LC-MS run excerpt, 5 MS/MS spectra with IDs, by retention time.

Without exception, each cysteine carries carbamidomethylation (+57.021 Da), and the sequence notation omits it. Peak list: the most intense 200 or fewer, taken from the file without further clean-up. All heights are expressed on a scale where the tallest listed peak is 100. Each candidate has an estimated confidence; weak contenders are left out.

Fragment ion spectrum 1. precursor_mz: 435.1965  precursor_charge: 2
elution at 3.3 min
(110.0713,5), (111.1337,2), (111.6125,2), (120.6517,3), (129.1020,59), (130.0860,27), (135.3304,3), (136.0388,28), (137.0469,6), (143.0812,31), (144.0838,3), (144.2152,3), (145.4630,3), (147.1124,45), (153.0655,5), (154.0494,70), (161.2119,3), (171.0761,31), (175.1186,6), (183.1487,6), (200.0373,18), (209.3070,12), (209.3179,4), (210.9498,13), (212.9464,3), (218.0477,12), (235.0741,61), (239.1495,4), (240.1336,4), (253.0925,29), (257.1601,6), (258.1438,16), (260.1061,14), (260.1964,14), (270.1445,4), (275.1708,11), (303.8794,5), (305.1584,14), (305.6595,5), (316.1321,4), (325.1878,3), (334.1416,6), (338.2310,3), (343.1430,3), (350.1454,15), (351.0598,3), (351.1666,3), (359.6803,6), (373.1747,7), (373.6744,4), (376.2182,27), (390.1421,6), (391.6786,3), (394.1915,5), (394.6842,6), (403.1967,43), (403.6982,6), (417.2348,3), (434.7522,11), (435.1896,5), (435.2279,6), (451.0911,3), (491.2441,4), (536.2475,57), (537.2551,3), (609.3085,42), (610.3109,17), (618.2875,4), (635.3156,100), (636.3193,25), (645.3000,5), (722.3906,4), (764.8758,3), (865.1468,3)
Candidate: SM[+15.9949]VCTQK (99%)
PTMs: oxidation on M2 | Molecular formula: C33H60N10O13S2
Ions assigned: 129.10 [y1-H2O]; 130.09 [y1-NH3]; 147.11 [y1]; 171.08 [b2-CH4SO]; 235.07 [b2]; 257.16 [y2-H2O]; 258.14 [y2-NH3]; 270.14 [b3-CH4SO]; 275.17 [y2]; 316.13 [b3-H2O]; 334.14 [b3]; 359.68 [y6-CH4SO^2]; 376.22 [y3]; 390.14 [int(CTQ)]; 391.68 [y6^2]; 403.20 [prec-CH4SO^2]; 403.70 [prec-CH4SO^2 M+1]; 536.25 [y4]; 537.26 [y4 M+1]; 618.29 [y5-NH3]; 635.32 [y5]; 636.32 [y5 M+1]

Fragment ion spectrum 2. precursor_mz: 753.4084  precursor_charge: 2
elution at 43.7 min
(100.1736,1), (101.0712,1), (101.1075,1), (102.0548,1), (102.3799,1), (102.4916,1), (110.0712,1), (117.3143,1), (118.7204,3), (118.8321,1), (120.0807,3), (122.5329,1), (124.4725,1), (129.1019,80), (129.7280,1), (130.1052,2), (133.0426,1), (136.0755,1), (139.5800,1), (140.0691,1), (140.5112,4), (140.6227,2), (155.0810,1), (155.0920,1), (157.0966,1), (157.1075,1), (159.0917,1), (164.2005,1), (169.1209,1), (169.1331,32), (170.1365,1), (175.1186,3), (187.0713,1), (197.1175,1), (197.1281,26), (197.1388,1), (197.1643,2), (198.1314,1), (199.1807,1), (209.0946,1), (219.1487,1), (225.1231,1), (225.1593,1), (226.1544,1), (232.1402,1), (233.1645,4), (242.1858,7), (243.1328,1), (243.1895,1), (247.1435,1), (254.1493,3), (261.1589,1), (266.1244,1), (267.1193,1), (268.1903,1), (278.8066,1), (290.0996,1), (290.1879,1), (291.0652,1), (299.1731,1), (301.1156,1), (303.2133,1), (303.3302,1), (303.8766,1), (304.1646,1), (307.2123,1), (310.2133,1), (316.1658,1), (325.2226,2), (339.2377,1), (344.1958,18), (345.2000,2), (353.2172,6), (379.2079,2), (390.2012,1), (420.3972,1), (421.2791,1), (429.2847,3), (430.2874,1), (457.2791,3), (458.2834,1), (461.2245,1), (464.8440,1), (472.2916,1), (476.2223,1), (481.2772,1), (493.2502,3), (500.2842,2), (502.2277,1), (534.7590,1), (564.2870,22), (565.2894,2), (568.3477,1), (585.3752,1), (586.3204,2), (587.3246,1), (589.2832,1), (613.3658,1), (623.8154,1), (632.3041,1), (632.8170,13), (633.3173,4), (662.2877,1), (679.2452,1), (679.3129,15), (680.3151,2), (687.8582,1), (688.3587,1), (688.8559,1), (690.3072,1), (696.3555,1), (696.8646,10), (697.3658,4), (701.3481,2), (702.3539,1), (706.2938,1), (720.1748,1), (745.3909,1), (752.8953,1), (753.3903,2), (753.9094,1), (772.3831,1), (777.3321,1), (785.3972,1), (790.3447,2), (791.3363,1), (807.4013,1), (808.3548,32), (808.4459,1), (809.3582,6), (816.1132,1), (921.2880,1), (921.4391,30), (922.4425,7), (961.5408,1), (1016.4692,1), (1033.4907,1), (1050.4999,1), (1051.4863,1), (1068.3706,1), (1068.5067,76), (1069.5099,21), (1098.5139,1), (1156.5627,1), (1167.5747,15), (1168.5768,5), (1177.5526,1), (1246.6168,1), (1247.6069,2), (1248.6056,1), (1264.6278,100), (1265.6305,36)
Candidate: IKPVFIEDANFGR (99%)
PTMs: none | Molecular formula: C70H108N18O19
Ions assigned: 101.11 [immonium K]; 102.05 [immonium E]; 120.08 [immonium F]; 157.11 [y1-H2O]; 169.13 [int(PV-CO)]; 170.14 [int(PV-CO) M+1]; 175.12 [y1]; 187.07 [int(DA)]; 197.13 [int(PV)]; 198.13 [int(PV) M+1]; 219.15 [int(VF-CO)]; 225.12 [int(IE-H2O)]; 225.16 [b2-NH3]; 226.15 [int(KP)]; 232.14 [y2]; 233.16 [int(FI-CO)]; 242.19 [b2]; 243.13 [int(IE)]; 243.19 [b2 M+1]; 247.14 [int(VF)]; 261.16 [int(FI)]; 301.12 [int(DAN)]; 325.22 [int(KPV)]; 339.24 [b3]; 344.20 [int(PVF)]; 345.20 [int(PVF) M+1]; 379.21 [y3]; 390.20 [int(FIE)]; 421.28 [b4-NH3]; 457.28 [int(PVFI)]; 458.28 [int(PVFI) M+1]; 461.22 [y8^2]; 472.29 [int(KPVF)]; 476.22 [y4-NH3]; 493.25 [y4]; 534.76 [y9^2]; 564.29 [y5]; 565.29 [y5 M+1]; 568.35 [b5-NH3]; 585.38 [b5]; 586.32 [int(PVFIE)]; 587.32 [int(PVFIE) M+1]; 623.82 [y11-H2O^2]; 632.82 [y11^2]; 633.32 [y11^2 M+1]; 662.29 [y6-NH3]; 679.31 [y6]; 680.32 [y6 M+1]; 687.86 [y12-H2O^2]; 688.36 [y12-H2O^2 M+1]; 688.86 [y12-H2O^2 M+2]; 696.86 [y12^2]; 697.37 [y12^2 M+1]; 701.35 [int(PVFIED)]; 702.35 [int(PVFIED) M+1]; 790.34 [y7-H2O]; 791.34 [y7-NH3]; 808.35 [y7]; 809.36 [y7 M+1]; 921.44 [y8]; 922.44 [y8 M+1]; 1050.50 [y9-H2O]; 1051.49 [y9-NH3]; 1068.51 [y9]; 1069.51 [y9 M+1]; 1167.57 [y10]; 1168.58 [y10 M+1]; 1246.62 [y11-H2O]; 1247.61 [y11-NH3]; 1248.61 [y11-NH3 M+1]; 1264.63 [y11]; 1265.63 [y11 M+1]

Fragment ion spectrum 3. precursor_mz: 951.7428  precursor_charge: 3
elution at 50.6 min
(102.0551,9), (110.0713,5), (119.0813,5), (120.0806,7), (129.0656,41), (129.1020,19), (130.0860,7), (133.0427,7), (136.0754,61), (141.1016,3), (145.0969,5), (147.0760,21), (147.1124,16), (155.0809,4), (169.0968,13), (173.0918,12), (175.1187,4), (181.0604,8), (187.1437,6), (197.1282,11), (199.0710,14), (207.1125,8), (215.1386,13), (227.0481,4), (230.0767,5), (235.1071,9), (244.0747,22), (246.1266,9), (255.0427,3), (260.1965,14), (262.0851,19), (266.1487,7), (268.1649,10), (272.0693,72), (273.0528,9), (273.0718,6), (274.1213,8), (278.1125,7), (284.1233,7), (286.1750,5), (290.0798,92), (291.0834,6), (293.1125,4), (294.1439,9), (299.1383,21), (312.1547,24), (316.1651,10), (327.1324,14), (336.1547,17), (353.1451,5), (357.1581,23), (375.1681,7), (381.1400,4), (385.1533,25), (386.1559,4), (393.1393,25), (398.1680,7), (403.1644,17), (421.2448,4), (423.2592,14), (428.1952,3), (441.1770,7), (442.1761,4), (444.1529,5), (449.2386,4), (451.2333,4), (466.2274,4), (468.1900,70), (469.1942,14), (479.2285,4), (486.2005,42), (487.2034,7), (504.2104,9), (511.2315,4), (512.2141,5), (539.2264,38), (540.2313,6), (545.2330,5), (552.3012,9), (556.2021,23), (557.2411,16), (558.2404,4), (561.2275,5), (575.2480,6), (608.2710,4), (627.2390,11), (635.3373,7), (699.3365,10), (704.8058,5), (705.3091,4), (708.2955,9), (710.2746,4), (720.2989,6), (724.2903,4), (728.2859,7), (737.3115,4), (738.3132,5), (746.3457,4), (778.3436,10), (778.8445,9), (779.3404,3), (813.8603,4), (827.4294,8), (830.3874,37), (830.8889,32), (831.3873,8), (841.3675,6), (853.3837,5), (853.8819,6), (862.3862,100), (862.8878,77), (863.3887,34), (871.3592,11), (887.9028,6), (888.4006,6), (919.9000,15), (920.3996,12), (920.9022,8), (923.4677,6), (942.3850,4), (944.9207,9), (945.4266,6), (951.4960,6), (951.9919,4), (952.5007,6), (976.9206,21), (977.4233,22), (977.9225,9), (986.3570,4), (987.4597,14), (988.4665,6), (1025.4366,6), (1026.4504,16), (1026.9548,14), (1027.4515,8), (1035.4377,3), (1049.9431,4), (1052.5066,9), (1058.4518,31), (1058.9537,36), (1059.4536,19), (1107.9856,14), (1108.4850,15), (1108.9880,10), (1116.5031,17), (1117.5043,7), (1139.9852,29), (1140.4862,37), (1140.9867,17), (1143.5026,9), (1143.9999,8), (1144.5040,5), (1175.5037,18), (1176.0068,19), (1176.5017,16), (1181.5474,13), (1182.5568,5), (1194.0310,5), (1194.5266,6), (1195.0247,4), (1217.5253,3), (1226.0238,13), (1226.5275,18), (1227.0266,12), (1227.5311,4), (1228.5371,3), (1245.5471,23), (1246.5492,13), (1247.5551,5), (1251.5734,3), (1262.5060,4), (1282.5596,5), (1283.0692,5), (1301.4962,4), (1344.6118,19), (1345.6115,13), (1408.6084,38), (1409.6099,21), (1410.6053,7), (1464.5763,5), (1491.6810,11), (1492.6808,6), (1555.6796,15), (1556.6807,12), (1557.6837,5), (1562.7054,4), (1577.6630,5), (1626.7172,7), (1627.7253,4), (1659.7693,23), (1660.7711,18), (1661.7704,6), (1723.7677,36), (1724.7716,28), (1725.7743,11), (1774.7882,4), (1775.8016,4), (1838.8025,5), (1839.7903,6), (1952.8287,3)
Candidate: ECLTAYYNDPAFYEECKM[+15.9949]EYLK (99%)
PTMs: oxidation on M18 | Molecular formula: C127H181N27O42S3
Ions assigned: 102.06 [a1]; 120.08 [immonium F]; 129.10 [y1-H2O]; 130.09 [y1-NH3]; 133.04 [immonium C(cam)]; 136.08 [immonium Y]; 141.10 [int(PA-CO)]; 145.10 [int(TA-CO)]; 147.11 [y1]; 155.08 [int(TA-H2O)]; 169.10 [int(PA)]; 173.09 [int(TA)]; 187.14 [int(LT-CO)]; 197.13 [int(LT-H2O)]; 207.11 [int(AY-CO)]; 215.14 [int(LT)]; 230.08 [int(ND)]; 235.11 [int(AY)]; 246.13 [int(CL-CO)]; 260.20 [y2]; 262.09 [a2]; 268.16 [int(LTA-H2O)]; 272.07 [b2-H2O]; 273.07 [b2-H2O M+1]; 274.12 [int(CL)]; 278.11 [int(YN)]; 284.12 [int(DPA)]; 286.18 [int(LTA)]; 290.08 [b2]; 291.08 [b2 M+1]; 293.11 [int(YE)]; 299.14 [int(YY-CO)]; 316.17 [int(PAF)]; 327.13 [int(YY)]; 336.15 [int(TAY)]; 375.17 [a3]; 385.15 [b3-H2O]; 386.16 [b3-H2O M+1]; 393.14 [int(YND)]; 398.17 [int(AYY)]; 403.16 [b3]; 423.26 [y3]; 441.18 [int(YYN)]; 442.18 [int(YYN) M+1]; 449.24 [int(LTAY)]; 479.23 [int(PAFY)]; 486.20 [b4-H2O]; 487.20 [b4-H2O M+1]; 504.21 [b4]; 512.21 [int(AYYN)]; 552.30 [y4]; 556.20 [int(YYND)]; 557.24 [b5-H2O]; 558.24 [b5-H2O M+1]; 575.25 [b5]; 608.27 [int(PAFYE)]; 635.34 [y5-CH4SO]; 699.34 [y5]; 704.81 [y10^2]; 705.31 [y10^2 M+1]; 720.30 [b6-H2O]; 737.31 [int(PAFYEE)]; 738.31 [b6]; 746.35 [y11-CH4SO^2]; 778.34 [y11^2]; 778.84 [y11^2 M+1]; 779.34 [y11^2 M+2]; 813.86 [y12^2]; 827.43 [y6]; 830.39 [y13-CH4SO^2]; 830.89 [y13-CH4SO^2 M+1]; 831.39 [y13-CH4SO^2 M+2]; 853.38 [y13-H2O^2]; 853.88 [y13-NH3^2]; 862.39 [y13^2]; 862.89 [y13^2 M+1]; 863.39 [y13^2 M+2]; 887.90 [y14-CH4SO^2]; 888.40 [y14-CH4SO^2 M+1]; 919.90 [y14^2]; 920.40 [y14^2 M+1]; 920.90 [y14^2 M+2]; 923.47 [y7-CH4SO]; 944.92 [y15-CH4SO^2]; 945.43 [y15-CH4SO^2 M+1]; 976.92 [y15^2]; 977.42 [y15^2 M+1]; 977.92 [y15^2 M+2]; 987.46 [y7]; 988.47 [y7 M+1]; 1026.45 [y16-CH4SO^2]; 1026.95 [y16-CH4SO^2 M+1]; 1027.45 [y16-CH4SO^2 M+2]; 1049.94 [y16-NH3^2]; 1052.51 [y8-CH4SO]; 1058.45 [y16^2]; 1058.95 [y16^2 M+1]; 1059.45 [y16^2 M+2]; 1107.99 [y17-CH4SO^2]; 1108.49 [y17-CH4SO^2 M+1]; 1108.99 [y17-CH4SO^2 M+2]; 1116.50 [y8]; 1117.50 [y8 M+1]; 1139.99 [y17^2]; 1140.49 [y17^2 M+1]; 1140.99 [y17^2 M+2]; 1143.50 [y18-CH4SO^2]; 1144.00 [y18-CH4SO^2 M+1]; 1144.50 [y18-CH4SO^2 M+2]; 1175.50 [y18^2]; 1176.01 [y18^2 M+1]; 1176.50 [y18^2 M+2]; 1181.55 [y9-CH4SO]; 1182.56 [y9-CH4SO M+1]; 1194.03 [y19-CH4SO^2]; 1194.53 [y19-CH4SO^2 M+1]; 1195.02 [y19-CH4SO^2 M+2]; 1226.02 [y19^2]; 1226.53 [y19^2 M+1]; 1227.03 [y19^2 M+2]; 1227.53 [y19^2 M+3]; 1245.55 [y9]; 1246.55 [y9 M+1]; 1247.56 [y9 M+2]; 1282.56 [y20^2]; 1283.07 [y20^2 M+1]; 1344.61 [y10-CH4SO]; 1345.61 [y10-CH4SO M+1]; 1408.61 [y10]; 1409.61 [y10 M+1]; 1410.61 [y10 M+2]; 1491.68 [y11-CH4SO]; 1492.68 [y11-CH4SO M+1]; 1555.68 [y11]; 1556.68 [y11 M+1]; 1557.68 [y11 M+2]; 1562.71 [y12-CH4SO]; 1626.72 [y12]; 1627.73 [y12 M+1]; 1659.77 [y13-CH4SO]; 1660.77 [y13-CH4SO M+1]; 1661.77 [y13-CH4SO M+2]; 1723.77 [y13]; 1724.77 [y13 M+1]; 1725.77 [y13 M+2]; 1774.79 [y14-CH4SO]; 1775.80 [y14-CH4SO M+1]; 1838.80 [y14]; 1839.79 [y14 M+1]; 1952.83 [y15]

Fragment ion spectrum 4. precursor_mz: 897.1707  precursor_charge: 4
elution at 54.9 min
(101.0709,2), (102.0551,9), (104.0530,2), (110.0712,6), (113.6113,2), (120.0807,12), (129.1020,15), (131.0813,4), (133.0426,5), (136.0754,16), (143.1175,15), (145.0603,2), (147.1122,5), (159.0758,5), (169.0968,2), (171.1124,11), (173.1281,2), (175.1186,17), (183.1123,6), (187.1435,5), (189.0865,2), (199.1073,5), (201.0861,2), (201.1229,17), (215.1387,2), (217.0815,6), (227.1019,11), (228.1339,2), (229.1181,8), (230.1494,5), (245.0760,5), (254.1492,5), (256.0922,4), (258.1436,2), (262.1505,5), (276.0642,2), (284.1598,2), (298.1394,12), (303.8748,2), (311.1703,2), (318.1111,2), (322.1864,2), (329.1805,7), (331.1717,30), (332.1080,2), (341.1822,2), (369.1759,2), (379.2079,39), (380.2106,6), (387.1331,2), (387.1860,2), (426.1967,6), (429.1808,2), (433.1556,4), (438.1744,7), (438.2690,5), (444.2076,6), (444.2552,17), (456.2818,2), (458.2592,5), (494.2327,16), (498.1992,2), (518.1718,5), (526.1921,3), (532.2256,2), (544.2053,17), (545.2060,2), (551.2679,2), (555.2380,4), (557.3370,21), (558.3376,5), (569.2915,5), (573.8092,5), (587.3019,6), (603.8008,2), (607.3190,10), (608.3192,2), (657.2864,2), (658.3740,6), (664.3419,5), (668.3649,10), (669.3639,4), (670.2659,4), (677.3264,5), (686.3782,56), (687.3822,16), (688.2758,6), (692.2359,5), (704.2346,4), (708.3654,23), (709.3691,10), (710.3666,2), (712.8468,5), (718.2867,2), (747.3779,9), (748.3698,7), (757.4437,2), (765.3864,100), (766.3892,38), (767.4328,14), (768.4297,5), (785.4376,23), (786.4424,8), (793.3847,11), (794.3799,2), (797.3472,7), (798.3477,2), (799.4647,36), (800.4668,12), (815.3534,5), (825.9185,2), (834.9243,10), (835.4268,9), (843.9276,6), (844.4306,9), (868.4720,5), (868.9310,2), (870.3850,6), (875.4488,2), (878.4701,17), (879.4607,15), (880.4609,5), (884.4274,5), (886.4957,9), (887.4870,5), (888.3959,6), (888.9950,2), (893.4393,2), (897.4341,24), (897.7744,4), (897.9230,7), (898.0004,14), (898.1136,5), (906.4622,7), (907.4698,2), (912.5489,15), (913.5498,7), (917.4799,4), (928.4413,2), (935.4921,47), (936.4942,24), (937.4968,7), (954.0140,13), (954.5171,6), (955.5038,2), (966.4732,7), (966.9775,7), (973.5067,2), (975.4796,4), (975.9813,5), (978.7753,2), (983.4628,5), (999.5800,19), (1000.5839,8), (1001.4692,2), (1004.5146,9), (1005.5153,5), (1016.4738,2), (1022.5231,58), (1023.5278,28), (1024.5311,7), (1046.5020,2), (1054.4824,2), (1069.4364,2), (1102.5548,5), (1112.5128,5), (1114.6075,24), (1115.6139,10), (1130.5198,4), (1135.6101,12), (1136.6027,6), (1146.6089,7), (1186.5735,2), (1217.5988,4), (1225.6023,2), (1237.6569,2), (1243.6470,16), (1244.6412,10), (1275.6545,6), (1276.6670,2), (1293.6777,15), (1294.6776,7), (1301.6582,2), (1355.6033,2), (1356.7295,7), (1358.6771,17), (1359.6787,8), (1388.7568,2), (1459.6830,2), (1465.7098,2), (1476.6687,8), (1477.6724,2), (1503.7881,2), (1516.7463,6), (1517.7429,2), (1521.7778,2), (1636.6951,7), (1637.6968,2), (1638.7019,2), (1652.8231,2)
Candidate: EVTKEVVTSEDGSDCPEAMDLGTLSGIGTLDGFR (99%)
PTMs: only the fixed ones | Molecular formula: C149H241N39O59S2
Ions assigned: 102.06 [a1]; 104.05 [immonium M]; 120.08 [immonium F]; 131.08 [int(GT-CO)]; 133.04 [immonium C(cam)]; 143.12 [int(LG-CO)]; 145.06 [int(GS)]; 159.08 [int(GT)]; 171.11 [int(LG)]; 175.12 [y1]; 187.14 [int(TL-CO)]; 189.09 [int(TS)]; 199.11 [int(PE-CO)]; 201.09 [int(EA)]; 201.12 [a2]; 215.14 [int(TL)]; 217.08 [int(SE)]; 227.10 [int(PE)]; 228.13 [int(GIG)]; 229.12 [b2]; 230.15 [int(TK)]; 245.08 [int(ED)]; 258.14 [int(KE)]; 276.06 [int(DC)]; 298.14 [int(PEA)]; 318.11 [int(AMD)]; 322.19 [y2]; 329.18 [int(GIGT)]; 332.11 [int(SED)]; 379.21 [y3]; 380.21 [y3 M+1]; 387.13 [int(CPE)]; 387.19 [int(DLGT)]; 429.18 [int(PEAM)]; 433.16 [int(TSED)]; 456.28 [int(KEVV)]; 458.26 [b4]; 494.23 [y4]; 544.21 [int(PEAMD)]; 545.21 [int(PEAMD) M+1]; 569.29 [b5-H2O]; 587.30 [b5]; 607.32 [y5]; 608.32 [y5 M+1]; 657.29 [int(PEAMDL)]; 668.36 [b6-H2O]; 669.36 [b6-H2O M+1]; 708.37 [y6]; 709.37 [y6 M+1]; 710.37 [y6 M+2]; 747.38 [y7-H2O]; 757.44 [a7]; 765.39 [y7]; 766.39 [y7 M+1]; 767.43 [b7-H2O]; 768.43 [b7-H2O M+1]; 785.44 [b7]; 786.44 [b7 M+1]; 868.47 [b8-H2O]; 878.47 [y8]; 917.48 [y9-H2O]; 935.49 [y9]; 936.49 [y9 M+1]; 937.50 [y9 M+2]; 955.50 [b9-H2O]; 966.47 [y19-H2O^2]; 966.98 [y19-H2O^2 M+1]; 975.48 [y19^2]; 975.98 [y19^2 M+1]; 1004.51 [y10-H2O]; 1005.52 [y10-H2O M+1]; 1022.52 [y10]; 1023.53 [y10 M+1]; 1024.53 [y10 M+2]; 1046.50 [y20-H2O^2]; 1102.55 [b10]; 1135.61 [y11]; 1275.65 [y13-H2O]; 1276.67 [y13-H2O M+1]; 1293.68 [y13]; 1294.68 [y13 M+1]; 1388.76 [y14-H2O]; 1476.67 [b14]; 1477.67 [b14 M+1]; 1503.79 [y15-H2O]; 1521.78 [y15]; 1636.70 [b15]; 1637.70 [b15 M+1]; 1638.70 [b15 M+2]; 1652.82 [y16]

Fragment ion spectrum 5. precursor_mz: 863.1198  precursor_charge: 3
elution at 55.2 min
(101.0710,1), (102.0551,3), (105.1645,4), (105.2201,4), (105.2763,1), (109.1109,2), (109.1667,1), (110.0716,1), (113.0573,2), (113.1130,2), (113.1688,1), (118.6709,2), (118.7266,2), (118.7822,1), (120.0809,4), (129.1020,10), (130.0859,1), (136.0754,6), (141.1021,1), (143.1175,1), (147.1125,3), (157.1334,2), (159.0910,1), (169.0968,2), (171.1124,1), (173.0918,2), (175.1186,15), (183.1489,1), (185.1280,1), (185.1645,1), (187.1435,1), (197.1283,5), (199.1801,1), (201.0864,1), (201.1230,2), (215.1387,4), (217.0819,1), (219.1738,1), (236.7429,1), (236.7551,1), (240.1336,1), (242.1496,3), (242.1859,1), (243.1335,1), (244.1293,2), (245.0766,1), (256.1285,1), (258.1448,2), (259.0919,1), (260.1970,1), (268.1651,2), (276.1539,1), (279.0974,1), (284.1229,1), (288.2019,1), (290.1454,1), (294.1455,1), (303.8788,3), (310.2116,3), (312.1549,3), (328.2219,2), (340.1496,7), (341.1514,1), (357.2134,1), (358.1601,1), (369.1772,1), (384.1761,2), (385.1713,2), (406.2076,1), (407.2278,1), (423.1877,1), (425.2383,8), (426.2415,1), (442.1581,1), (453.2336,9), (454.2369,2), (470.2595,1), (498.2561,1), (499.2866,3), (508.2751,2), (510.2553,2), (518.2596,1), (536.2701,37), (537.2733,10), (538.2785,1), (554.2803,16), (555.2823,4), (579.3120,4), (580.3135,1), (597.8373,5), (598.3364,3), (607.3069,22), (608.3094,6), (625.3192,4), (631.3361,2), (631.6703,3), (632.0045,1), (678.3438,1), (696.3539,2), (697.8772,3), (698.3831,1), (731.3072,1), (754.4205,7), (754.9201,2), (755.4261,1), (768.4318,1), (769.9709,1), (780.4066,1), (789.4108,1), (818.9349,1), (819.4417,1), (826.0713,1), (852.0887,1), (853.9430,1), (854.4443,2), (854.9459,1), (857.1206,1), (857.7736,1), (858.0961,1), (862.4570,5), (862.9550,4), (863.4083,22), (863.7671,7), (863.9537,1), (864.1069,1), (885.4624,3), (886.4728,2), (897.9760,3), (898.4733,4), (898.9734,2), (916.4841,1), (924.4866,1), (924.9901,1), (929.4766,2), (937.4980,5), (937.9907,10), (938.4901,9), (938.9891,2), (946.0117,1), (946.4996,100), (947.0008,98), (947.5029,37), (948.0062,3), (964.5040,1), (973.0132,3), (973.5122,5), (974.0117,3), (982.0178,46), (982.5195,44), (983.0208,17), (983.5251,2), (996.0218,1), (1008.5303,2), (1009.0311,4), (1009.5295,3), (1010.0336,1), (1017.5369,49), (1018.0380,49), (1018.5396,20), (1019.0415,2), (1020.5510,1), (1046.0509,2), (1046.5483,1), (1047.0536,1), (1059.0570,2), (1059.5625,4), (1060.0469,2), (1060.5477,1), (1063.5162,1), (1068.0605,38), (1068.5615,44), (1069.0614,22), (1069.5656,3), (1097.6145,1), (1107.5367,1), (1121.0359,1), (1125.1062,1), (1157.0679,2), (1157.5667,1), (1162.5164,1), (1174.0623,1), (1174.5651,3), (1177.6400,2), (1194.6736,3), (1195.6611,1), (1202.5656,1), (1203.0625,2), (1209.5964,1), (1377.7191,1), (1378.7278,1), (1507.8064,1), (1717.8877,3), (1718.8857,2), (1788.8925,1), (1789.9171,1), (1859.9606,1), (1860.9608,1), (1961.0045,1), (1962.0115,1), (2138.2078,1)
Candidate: [-17.0265]-QDLLTAAPASEIAEGLNLHTIRDR (90%)
PTMs: cyclisation to pyroglutamate on the N-terminus | Molecular formula: C111H183N33O38
Ions assigned: 101.07 [immonium Q]; 102.06 [immonium E]; 110.07 [immonium H]; 141.10 [int(AP-CO)]; 143.12 [int(GL-CO)]; 157.13 [int(IA-CO)]; 169.10 [int(AP)]; 171.11 [int(GL)]; 173.09 [int(TA)]; 175.12 [y1]; 185.13 [int(IA)]; 187.14 [int(LT-CO)]; 197.13 [int(LT-H2O)]; 201.09 [int(AE)]; 215.14 [int(LT)]; 217.08 [int(SE)]; 240.13 [int(AAP)]; 243.13 [int(EI)]; 244.13 [int(TAA)]; 256.13 [int(PAS)]; 290.15 [y2]; 310.21 [int(LLT-H2O)]; 312.15 [a3]; 328.22 [int(LLT)]; 340.15 [b3]; 341.15 [b3 M+1]; 357.21 [int(LTAA)]; 385.17 [int(PASE)]; 425.24 [a4]; 426.24 [a4 M+1]; 453.23 [b4]; 454.24 [b4 M+1]; 498.26 [int(PASEI)]; 536.27 [b5-H2O]; 537.27 [b5-H2O M+1]; 538.28 [b5-H2O M+2]; 554.28 [b5]; 555.28 [b5 M+1]; 597.84 [y10^2]; 598.34 [y10^2 M+1]; 607.31 [b6-H2O]; 608.31 [b6-H2O M+1]; 625.32 [b6]; 678.34 [b7-H2O]; 696.35 [b7]; 697.88 [y12^2]; 698.38 [y12^2 M+1]; 754.42 [y13^2]; 754.92 [y13^2 M+1]; 755.43 [y13^2 M+2]; 780.41 [y6-NH3]; 818.93 [y14^2]; 819.44 [y14^2 M+1]; 853.94 [y15-NH3^2]; 857.12 [prec-H2O^3]; 897.98 [y16^2]; 898.47 [y16^2 M+1]; 898.97 [y16^2 M+2]; 937.50 [y17-H2O^2]; 937.99 [y17-NH3^2]; 938.49 [y17-NH3^2 M+1]; 938.99 [y17-NH3^2 M+2]; 946.50 [y17^2]; 947.00 [y17^2 M+1]; 947.50 [y17^2 M+2]; 948.01 [y17^2 M+3]; 973.01 [y18-H2O^2]; 973.51 [y18-NH3^2]; 974.01 [y18-NH3^2 M+1]; 982.02 [y18^2]; 982.52 [y18^2 M+1]; 983.02 [y18^2 M+2]; 983.53 [y18^2 M+3]; 1008.53 [y19-H2O^2]; 1009.03 [y19-NH3^2]; 1009.53 [y19-NH3^2 M+1]; 1010.03 [y19-NH3^2 M+2]; 1017.54 [y19^2]; 1018.04 [y19^2 M+1]; 1018.54 [y19^2 M+2]; 1019.04 [y19^2 M+3]; 1059.06 [y20-H2O^2]; 1059.56 [y20-H2O^2 M+1]; 1068.06 [y20^2]; 1068.56 [y20^2 M+1]; 1069.06 [y20^2 M+2]; 1069.57 [y20^2 M+3]; 1177.64 [y10-NH3]; 1194.67 [y10]; 1377.72 [y12-NH3]; 1378.73 [y12-NH3 M+1]

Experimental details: The material is from Homo sapiens. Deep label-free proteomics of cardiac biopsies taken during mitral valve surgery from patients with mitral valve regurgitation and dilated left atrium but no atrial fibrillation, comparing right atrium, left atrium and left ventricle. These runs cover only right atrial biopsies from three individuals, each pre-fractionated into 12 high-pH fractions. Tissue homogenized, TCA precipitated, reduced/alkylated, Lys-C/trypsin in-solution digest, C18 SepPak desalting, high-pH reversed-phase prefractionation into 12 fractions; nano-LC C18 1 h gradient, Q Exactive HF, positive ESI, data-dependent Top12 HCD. Recorded for this sample: material: right atrium biopsy; clinical group: mitral valve regurgitation; fraction: 12. The protein sample was treated with trypsin for digestion. Acquired with HCD fragmentation.